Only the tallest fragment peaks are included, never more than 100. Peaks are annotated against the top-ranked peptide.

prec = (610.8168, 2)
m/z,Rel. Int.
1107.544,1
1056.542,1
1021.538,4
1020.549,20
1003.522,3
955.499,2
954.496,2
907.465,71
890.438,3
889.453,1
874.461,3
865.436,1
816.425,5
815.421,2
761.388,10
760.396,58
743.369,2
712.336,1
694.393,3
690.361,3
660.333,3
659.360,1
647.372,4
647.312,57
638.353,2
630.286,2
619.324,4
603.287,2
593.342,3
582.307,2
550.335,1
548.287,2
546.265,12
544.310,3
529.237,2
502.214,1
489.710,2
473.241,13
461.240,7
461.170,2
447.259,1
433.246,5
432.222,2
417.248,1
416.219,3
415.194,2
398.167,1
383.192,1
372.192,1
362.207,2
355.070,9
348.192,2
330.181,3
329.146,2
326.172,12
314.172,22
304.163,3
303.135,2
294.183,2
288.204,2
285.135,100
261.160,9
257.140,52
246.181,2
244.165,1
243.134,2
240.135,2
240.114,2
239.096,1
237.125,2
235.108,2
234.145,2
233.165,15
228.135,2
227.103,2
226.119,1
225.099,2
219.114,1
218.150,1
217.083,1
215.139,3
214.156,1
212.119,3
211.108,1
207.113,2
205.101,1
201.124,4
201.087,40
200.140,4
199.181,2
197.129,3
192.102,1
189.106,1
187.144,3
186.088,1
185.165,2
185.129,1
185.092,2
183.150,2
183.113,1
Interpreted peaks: internal IT-CO 187.144, internal IT-H2O 197.129, b2 201.087, internal IT 215.139, internal LF-CO 233.165, internal EL 243.134, internal LF 261.160, y2 304.163, b3 314.172, internal FIT 362.207, y6-NH3^2+ 372.192, y3-NH3 415.194, y3 432.222, a4 433.246, b4 461.240, y4-NH3 529.237, y4 546.265, y5-NH3 630.286, y5 647.312, y6-NH3 743.369, y6 760.396, y7-H2O 889.453, y7-NH3 890.438, y7 907.465, y8-NH3 1003.522, y8 1020.549
Possible sequences:
1. AELFITNQER (almost certain, 99%)
Modified residues: none
Elemental formula: C53H85N15O18
Calculated monoisotopic mass: 1219.6197 Da
Precursor mass error: -0.5 ppm
Matched intensity: 51%
Bonds covered: 7 of 9
Organism: Saccharomyces cerevisiae
Residues the ladder does not order: A1-E2, E9-R10

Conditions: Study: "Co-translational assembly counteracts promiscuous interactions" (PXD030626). The sample is from Saccharomyces cerevisiae. Digest: trypsin. Instrument for these spectra: Orbitrap Fusion Lumos. The peak lists were processed by MaxQuant, which moves fragments of known charge to their 1+ m/z.